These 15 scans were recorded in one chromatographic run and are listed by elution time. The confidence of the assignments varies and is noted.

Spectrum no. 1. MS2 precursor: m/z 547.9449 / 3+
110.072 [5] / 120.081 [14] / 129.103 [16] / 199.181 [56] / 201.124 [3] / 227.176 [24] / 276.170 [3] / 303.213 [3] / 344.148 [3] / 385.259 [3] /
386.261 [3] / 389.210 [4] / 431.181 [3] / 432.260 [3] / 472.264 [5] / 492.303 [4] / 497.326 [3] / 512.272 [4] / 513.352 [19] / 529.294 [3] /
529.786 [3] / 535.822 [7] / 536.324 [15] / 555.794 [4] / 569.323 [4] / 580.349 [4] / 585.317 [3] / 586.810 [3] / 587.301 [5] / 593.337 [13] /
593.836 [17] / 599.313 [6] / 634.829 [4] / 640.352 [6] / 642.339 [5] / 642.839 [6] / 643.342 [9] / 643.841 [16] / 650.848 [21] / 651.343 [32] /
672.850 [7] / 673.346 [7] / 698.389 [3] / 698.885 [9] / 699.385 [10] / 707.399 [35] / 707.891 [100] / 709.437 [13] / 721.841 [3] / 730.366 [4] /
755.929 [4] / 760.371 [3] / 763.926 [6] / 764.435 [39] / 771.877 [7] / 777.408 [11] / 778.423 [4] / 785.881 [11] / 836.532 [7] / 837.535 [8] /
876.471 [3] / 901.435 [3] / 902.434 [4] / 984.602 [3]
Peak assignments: y3 +REK 432.260 | y4 +H 569.323 | y5 +A 640.352 | y6 +H 777.408 | y6 2+ 389.210 | y7 +V 876.471 | y8 2+ +F 512.272 | y9 2+ +S 555.794 | y10 2+ +S 599.313 | y11 2+ +F 672.850 | y12 2+ +D 730.366 | y13 2+ +T[Dehydrated] 771.877 | y1-H2O 129.103 | y6-NH3 760.371 | y12-NH3 2+ 721.841 | imm H 110.072 | imm F 120.081 | y11 2+ iso1 673.346
Suggested sequence: VT[Dehydrated]DFSSFVHAHREK [20%]; or VTD[Dehydrated]FSSFVHAHREK [15%]
The site of the modification is ambiguous.

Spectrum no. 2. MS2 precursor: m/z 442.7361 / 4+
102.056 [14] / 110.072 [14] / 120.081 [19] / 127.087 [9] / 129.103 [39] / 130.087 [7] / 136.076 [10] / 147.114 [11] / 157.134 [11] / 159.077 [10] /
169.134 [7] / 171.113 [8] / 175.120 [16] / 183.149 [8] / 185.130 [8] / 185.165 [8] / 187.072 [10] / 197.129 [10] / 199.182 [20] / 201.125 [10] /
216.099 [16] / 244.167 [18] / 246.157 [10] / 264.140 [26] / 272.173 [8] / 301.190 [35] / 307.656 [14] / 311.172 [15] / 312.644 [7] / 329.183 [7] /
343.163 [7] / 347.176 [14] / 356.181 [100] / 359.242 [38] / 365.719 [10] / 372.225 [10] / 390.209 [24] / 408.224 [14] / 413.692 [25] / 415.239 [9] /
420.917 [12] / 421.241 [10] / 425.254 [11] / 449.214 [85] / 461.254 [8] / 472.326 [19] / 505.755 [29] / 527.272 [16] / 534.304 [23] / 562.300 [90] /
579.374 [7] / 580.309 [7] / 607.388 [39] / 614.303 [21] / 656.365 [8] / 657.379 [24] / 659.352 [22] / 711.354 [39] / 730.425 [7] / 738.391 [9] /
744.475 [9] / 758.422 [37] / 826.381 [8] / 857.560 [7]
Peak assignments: no assignments
Suggested sequence: unidentified

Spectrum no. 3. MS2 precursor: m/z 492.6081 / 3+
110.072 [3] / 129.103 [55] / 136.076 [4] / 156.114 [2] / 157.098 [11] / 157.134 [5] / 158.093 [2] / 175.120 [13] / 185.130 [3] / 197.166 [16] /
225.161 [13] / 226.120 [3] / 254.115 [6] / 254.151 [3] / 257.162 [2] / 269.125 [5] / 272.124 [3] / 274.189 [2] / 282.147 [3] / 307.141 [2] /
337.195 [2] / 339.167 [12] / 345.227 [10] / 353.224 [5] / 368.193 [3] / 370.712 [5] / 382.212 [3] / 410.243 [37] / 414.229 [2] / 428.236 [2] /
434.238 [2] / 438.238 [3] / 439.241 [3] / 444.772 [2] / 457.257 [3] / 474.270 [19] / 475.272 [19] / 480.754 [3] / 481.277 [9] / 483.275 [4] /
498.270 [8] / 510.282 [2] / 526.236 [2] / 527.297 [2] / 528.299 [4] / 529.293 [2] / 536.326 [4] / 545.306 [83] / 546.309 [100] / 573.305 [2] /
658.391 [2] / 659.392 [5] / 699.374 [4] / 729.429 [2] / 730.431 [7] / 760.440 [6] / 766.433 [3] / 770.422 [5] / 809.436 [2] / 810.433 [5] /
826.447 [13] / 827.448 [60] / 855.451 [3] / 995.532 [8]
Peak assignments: y6 770.422 | y8 +PQ 995.532 | y8 2+ 498.270 | b4 382.212 | b5 +V 481.277 | y1-H2O 129.103 | imm Y 136.076
Suggested sequence: LNT[Dehydrated]AVPQAYFNKK [35%]

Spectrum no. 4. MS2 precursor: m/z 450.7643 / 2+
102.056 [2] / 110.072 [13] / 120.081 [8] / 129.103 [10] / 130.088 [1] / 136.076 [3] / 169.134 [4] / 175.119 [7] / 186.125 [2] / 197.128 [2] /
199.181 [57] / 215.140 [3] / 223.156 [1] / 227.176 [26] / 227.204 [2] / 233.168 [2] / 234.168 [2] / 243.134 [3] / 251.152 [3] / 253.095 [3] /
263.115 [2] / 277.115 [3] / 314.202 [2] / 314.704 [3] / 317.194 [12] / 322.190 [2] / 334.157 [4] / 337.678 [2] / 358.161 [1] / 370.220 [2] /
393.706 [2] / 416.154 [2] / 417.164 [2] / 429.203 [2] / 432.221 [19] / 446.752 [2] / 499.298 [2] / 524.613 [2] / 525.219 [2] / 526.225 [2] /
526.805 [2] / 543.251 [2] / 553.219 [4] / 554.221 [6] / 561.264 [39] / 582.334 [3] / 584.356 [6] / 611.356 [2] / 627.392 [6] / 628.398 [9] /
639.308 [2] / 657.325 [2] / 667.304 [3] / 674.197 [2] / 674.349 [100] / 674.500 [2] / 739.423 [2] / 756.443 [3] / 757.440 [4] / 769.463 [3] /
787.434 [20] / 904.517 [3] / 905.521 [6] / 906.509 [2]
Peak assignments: no assignments
Suggested sequence: no reliable match

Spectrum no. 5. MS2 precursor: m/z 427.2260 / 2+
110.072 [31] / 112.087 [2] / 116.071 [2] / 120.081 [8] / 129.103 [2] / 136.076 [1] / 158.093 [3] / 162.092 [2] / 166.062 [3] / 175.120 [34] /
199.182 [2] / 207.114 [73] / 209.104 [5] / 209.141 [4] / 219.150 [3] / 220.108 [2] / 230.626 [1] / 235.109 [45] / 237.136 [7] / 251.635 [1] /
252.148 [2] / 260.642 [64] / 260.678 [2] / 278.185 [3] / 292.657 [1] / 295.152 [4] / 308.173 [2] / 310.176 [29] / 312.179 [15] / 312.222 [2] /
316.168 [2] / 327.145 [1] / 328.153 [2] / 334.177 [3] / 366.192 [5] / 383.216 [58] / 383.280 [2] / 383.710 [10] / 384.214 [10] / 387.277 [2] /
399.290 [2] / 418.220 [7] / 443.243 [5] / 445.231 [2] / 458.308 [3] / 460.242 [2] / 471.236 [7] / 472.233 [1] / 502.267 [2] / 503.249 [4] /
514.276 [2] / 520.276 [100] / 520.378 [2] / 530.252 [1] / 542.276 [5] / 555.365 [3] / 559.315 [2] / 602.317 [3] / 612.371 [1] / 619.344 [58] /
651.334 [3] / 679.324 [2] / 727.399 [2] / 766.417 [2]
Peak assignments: y1 +R 175.120 | y2 +H 312.179 | y3 +A 383.216 | y4 +H 520.276 | y4 2+ 260.642 | y5 +V 619.344 | y5 2+ 310.176 | y6 +F 766.417 | y6 2+ 383.710 | b2 +SF 235.109 | b3 +V 334.177 | b4 +H 471.236 | b5 +A 542.276 | y1-NH3 158.093 | y2-NH3 295.152 | y3-NH3 366.192 | y4-H2O 502.267 | y4-NH3 503.249 | y5-NH3 602.317 | b3-H2O 316.168 | a2 207.114 | a4 443.243 | a5 514.276 | prec-H2O 2+ 418.220 | internal HA 209.104 | internal VH-CO 209.141 | internal VH 237.136 | internal VHA 308.173 | internal VHAH 445.231 | imm H 110.072 | imm R-NH3 112.087 | imm F 120.081
Suggested sequence: SFVHAHR [99%]

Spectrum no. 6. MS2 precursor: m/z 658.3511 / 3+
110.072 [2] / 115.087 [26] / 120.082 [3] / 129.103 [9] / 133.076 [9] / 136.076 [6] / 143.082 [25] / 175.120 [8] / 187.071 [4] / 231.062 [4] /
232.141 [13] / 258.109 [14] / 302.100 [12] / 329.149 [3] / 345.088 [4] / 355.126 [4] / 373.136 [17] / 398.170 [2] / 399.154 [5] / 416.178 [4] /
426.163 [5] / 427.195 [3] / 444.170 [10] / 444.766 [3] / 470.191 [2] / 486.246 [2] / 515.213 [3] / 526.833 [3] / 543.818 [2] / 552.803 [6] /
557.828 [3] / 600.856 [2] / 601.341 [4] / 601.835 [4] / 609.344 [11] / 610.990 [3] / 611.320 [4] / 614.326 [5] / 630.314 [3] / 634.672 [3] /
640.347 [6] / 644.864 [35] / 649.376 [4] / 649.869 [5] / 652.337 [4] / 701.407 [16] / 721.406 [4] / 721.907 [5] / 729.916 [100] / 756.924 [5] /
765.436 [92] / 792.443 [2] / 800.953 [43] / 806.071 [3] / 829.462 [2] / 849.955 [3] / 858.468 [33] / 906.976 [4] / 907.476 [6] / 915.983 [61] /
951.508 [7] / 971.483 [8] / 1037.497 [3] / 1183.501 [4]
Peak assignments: no assignments
Suggested sequence: no peptide assigned

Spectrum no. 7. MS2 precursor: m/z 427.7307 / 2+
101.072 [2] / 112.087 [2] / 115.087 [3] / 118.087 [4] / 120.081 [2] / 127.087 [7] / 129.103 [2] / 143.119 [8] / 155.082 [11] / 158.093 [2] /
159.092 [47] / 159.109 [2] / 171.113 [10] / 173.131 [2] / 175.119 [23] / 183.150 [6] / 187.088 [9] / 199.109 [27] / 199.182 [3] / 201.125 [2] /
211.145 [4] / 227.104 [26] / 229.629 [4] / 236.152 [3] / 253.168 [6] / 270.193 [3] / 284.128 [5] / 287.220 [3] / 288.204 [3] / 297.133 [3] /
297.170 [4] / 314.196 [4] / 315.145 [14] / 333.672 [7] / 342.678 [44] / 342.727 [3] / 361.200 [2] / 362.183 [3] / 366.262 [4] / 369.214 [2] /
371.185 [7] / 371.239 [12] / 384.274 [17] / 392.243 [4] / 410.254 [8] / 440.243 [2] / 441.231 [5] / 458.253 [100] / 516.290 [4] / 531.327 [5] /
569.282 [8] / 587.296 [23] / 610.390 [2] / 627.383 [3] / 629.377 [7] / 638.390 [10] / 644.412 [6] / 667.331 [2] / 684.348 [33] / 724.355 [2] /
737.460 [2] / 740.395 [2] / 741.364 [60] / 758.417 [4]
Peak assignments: y1 +R 175.119 | y2 +W 361.200 | y3 +P 458.253 | y4 +E 587.296 | y5 +P 684.348 | y5 2+ 342.678 | y6 +G 741.364 | y6 2+ 371.185 | b2 +LG 171.113 | y1-NH3 158.093 | y3-H2O 440.243 | y4-H2O 569.282 | y5-H2O 2+ 333.672 | y6-H2O 2+ 362.183 | a2 143.119 | internal GP-CO 127.087 | internal GP 155.082 | internal PE-CO 199.109 | internal PE 227.104 | imm R-NH3 112.087 | imm W 159.092
Suggested sequence: LGPEPWR [99%]

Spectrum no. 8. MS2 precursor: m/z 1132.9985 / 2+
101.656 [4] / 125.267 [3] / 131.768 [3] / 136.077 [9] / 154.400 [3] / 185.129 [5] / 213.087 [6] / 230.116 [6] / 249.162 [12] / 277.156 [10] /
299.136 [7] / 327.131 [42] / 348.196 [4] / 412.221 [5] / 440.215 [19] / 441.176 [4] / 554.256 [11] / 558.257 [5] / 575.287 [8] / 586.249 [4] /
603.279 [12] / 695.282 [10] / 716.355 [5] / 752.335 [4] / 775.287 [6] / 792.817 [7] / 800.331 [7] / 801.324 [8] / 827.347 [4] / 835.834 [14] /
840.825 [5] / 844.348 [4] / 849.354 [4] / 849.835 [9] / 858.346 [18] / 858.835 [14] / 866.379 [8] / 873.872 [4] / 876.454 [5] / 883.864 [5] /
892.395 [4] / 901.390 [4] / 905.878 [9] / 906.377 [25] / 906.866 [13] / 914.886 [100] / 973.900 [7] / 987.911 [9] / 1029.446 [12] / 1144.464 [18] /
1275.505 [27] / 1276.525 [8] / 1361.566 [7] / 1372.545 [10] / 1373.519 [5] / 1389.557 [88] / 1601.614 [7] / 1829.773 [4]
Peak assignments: y8 876.454 | b3 +SAA 230.116 | b8 752.335 | b9 +N 866.379 | b10 +Y 1029.446 | b11 +D 1144.464 | b12 +M 1275.505 | b13 +N 1389.557 | b13 2+ 695.282 | b15 +PD 1601.614 | b15 2+ 801.324 | b16 2+ +N 858.346 | b17 2+ +L 914.886 | b9-NH3 849.354 | b13-NH3 1372.545 | b15-NH3 2+ 792.817 | b16-NH3 2+ 849.835 | b17-H2O 2+ 905.878 | b17-NH3 2+ 906.377 | b18-NH3 2+ 987.911 | a13 1361.566 | internal IA 185.129 | internal PD 213.087 | internal LY-CO 249.162 | internal LY 277.156 | internal NPD 327.131 | internal YIA 348.196 | internal PDNL 440.215 | internal NPDN 441.176 | internal PDNLY 603.279 | imm Y 136.077
Suggested sequence: SAAANAEHNYDMNPDNLYIAA [99%]

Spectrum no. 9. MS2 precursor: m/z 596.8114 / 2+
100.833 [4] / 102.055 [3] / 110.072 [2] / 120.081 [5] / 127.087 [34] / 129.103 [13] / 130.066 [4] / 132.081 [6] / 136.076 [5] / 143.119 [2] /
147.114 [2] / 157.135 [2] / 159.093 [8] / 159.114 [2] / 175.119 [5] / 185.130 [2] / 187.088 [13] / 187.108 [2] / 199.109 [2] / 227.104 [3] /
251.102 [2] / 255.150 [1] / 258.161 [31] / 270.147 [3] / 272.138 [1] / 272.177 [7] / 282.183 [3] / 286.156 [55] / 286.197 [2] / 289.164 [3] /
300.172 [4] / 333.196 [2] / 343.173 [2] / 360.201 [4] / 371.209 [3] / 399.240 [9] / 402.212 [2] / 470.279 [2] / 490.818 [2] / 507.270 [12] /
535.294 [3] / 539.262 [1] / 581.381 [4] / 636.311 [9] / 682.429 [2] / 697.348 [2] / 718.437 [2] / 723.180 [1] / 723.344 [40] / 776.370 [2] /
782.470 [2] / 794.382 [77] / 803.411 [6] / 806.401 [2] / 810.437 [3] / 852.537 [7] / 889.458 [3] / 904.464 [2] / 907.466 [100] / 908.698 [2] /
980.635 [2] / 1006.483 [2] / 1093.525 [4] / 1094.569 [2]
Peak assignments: y1 +R 175.119 | y3 +GG 289.164 | y4 +A 360.201 | y5 +F 507.270 | y6 +Q[Deamidated] 636.311 | y7 +S 723.344 | y8 +A 794.382 | y9 +L 907.466 | b2 +VW 286.156 | b3 +L 399.240 | b4 +A 470.279 | b8 904.464 | y3-NH3 272.138 | y4-NH3 343.173 | y8-H2O 776.370 | y9-H2O 889.458 | a2 258.161 | internal LA-CO 157.135 | internal LA 185.130 | internal WL-CO 272.177 | internal WL 300.172 | internal WLA 371.209 | imm F 120.081 | imm W 159.093
Suggested sequence: VWLASQ[Deamidated]FAGGR [99%]

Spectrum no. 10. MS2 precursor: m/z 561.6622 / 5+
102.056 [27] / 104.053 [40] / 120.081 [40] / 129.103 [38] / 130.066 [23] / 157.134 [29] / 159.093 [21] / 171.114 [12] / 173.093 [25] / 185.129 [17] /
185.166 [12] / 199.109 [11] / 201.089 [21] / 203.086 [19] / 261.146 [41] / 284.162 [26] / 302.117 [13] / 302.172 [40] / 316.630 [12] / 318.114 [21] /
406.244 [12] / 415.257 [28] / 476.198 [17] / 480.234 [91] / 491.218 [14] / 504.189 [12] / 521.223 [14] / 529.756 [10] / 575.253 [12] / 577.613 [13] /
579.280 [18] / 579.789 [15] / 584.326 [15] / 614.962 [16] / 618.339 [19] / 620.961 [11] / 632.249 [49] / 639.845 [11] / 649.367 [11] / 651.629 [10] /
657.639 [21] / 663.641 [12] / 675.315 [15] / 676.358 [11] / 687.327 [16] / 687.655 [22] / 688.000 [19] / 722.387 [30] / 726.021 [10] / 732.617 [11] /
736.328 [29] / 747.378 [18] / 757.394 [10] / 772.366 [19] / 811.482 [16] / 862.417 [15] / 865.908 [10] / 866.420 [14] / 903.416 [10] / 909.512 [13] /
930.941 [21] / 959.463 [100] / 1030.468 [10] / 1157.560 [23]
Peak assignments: no assignments
Suggested sequence: not identified

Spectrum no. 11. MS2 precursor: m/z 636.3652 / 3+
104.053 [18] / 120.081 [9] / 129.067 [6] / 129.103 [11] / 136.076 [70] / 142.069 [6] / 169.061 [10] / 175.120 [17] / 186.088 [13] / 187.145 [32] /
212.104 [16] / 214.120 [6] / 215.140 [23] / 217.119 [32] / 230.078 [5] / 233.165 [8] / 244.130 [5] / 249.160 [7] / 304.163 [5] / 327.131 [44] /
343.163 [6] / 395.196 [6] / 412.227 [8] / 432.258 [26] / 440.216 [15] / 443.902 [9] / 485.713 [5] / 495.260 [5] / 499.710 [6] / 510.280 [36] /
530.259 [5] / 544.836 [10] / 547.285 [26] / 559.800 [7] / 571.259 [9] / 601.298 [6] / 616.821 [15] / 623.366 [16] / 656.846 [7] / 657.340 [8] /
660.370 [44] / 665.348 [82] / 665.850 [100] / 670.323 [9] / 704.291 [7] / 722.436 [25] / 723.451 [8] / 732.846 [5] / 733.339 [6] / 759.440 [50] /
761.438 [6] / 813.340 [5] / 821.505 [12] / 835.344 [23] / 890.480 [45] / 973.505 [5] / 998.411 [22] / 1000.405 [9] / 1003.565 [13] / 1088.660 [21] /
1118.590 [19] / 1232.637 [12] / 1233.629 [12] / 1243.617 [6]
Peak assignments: y1 +R 175.120 | y4 +PTH 510.280 | y5 +L 623.366 | y6 +V 722.436 | y7 +V 821.505 | y10 +PGL 1088.660 | y10 2+ 544.836 | b2 +TL 215.140 | b9 973.505 | a2 187.145 | imm Y 136.076
Suggested sequence: TLVNLYDPGLVVLPTHR [99%]

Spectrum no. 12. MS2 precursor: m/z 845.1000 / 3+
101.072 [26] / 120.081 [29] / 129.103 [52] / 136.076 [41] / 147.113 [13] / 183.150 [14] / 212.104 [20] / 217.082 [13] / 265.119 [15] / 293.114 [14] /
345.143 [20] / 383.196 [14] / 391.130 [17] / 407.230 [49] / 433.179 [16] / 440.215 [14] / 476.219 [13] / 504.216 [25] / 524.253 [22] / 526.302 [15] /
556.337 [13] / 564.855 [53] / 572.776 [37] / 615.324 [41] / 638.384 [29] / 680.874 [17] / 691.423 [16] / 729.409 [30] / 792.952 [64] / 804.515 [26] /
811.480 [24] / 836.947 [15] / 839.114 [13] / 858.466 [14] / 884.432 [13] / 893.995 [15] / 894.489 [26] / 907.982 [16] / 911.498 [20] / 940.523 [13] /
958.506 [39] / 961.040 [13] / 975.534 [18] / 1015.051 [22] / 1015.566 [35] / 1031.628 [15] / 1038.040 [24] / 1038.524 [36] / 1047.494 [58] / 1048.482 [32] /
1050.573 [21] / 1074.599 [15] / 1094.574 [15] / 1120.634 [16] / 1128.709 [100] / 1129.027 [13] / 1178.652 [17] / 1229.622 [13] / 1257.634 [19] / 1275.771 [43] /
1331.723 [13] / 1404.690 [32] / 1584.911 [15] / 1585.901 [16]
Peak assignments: y1 +K 147.113 | y3 +PY 407.230 | y8 975.534 | y9 +V 1074.599 | y11 +EK 1331.723 | y14 +PGV 1584.911 | y14 2+ 792.952 | y15 2+ +M 858.466 | y16 2+ +A 893.995 | y17 2+ +E 958.506 | y18 2+ +L 1015.051 | y19 2+ +A 1050.573 | b4 433.179 | b5 +A 504.216 | y1-H2O 129.103 | b5-CH4SO 440.215 | b17-H2O 2+ 884.432 | a5 476.219 | internal PGVE 383.196 | internal GDM[Oxidation]A 391.130 | imm Q 101.072 | imm Y 136.076 | y16 2+ iso1 894.489 | y14 iso1 1585.901
Suggested sequence: LGDM[Oxidation]ALEAMPGVEKVMPVLQPYK picked at isotope +1 [90%]

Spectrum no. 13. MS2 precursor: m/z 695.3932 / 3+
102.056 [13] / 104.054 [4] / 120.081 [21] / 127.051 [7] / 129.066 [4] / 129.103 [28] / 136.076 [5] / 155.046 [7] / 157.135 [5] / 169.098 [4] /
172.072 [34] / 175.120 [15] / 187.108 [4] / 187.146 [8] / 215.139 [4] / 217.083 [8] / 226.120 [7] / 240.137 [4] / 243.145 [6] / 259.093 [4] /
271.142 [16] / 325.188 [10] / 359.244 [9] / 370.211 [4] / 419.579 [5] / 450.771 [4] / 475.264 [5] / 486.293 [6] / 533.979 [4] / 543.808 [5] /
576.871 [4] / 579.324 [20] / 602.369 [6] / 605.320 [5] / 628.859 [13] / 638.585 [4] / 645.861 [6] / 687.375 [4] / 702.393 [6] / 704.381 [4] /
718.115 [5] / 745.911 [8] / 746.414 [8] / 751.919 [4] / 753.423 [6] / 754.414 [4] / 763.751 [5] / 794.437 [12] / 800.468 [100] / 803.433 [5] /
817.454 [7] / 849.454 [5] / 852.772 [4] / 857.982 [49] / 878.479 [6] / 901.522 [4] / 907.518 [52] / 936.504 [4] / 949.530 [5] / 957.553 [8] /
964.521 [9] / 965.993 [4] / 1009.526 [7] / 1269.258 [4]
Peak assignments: no assignments
Suggested sequence: no reliable match

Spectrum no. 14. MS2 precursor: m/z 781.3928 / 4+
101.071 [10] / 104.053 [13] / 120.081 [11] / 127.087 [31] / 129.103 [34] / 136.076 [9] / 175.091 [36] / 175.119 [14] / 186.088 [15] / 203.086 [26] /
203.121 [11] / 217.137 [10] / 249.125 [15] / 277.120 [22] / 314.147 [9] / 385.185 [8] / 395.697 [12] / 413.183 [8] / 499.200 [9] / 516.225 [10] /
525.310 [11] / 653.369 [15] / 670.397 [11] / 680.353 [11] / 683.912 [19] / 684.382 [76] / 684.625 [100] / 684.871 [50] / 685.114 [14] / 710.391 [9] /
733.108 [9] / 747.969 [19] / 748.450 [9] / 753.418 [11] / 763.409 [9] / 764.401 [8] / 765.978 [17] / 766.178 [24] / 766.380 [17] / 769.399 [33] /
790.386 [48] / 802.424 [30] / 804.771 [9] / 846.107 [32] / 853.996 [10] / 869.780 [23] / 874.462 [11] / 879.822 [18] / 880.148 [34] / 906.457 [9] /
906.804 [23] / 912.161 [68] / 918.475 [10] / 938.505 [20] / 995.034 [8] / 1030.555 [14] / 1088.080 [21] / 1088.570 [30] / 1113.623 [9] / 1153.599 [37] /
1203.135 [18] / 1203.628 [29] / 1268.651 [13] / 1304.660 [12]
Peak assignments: y1 +R 175.119 | y6 790.386 | y6 2+ 395.697 | y7 +K 918.475 | y15 2+ 874.462 | y16 2+ +Q 938.505 | y17 2+ +I 995.034 | y18 2+ +A 1030.555 | y19 2+ +D 1088.080 | y20 2+ +M 1153.599 | y20 3+ 769.399 | y21 2+ +V 1203.135 | y21 3+ 802.424 | y22 2+ +M 1268.651 | y22 3+ 846.107 | y23 3+ +A 869.780 | b2 +AM 203.086 | b5 +GQQ 516.225 | y9-NH3 1113.623 | b5-NH3 499.200 | a2 175.091 | internal GQQ 314.147 | internal GQQA 385.185 | imm Q 101.071 | imm M 104.053 | imm F 120.081 | y21 2+ iso1 1203.628
Suggested sequence: AMGQQAMVMDAIQAGARDFIVKPFQQDR [90%]

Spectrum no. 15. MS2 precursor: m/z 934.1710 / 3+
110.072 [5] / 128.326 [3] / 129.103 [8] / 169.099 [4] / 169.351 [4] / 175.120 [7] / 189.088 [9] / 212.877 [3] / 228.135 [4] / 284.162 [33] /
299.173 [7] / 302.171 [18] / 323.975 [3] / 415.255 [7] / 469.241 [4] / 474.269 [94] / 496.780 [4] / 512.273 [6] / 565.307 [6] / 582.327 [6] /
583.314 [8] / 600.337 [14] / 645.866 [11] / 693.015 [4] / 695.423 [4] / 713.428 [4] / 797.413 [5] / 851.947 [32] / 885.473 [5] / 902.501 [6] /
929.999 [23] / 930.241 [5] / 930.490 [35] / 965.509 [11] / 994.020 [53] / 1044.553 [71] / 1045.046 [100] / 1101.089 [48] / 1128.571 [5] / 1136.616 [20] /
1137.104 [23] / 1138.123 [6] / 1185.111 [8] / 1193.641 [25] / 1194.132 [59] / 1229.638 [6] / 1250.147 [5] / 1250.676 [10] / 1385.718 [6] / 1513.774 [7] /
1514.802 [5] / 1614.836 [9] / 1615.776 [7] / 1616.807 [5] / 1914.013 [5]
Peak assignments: y1 +R 175.120 | y4 +PTT 474.269 | y11 2+ 645.866 | y15 2+ 851.947 | y17 2+ +GV 929.999 | y18 2+ +A 965.509 | y19 2+ +G 994.020 | y20 2+ +T 1044.553 | y21 2+ +L 1101.089 | y22 2+ +A 1136.616 | y23 2+ +N 1193.641 | y24 2+ +L 1250.147 | b2 +ST 189.088 | b3 +L 302.171 | b4 +L 415.255 | b6 +NA 600.337 | b7 +L 713.428 | y23-NH3 2+ 1185.111 | b3-H2O 284.162 | b5-NH3 512.273 | b6-H2O 582.327 | b6-NH3 583.314 | b7-H2O 695.423 | internal PA 169.099 | internal LN 228.135 | internal LNA 299.173 | y20 2+ iso1 1045.046
Suggested sequence: STLLNALTGAGVPAEDKLFAT[Formyl]LDPTTR [70%]

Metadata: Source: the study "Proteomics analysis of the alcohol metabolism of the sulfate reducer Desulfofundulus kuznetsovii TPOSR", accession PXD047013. Species: Desulfofundulus sp. TPOSR. Sample conditions: strain: TPOSR (DSM 110707); genome: GCF_011393055.1; material: cells; treatment: lactate (20 mM) as electron donor; time: mid-exponential phase. The protease here was trypsin. Tandem mass spectra were obtained on Orbitrap Exploris 480 by means of HCD fragmentation.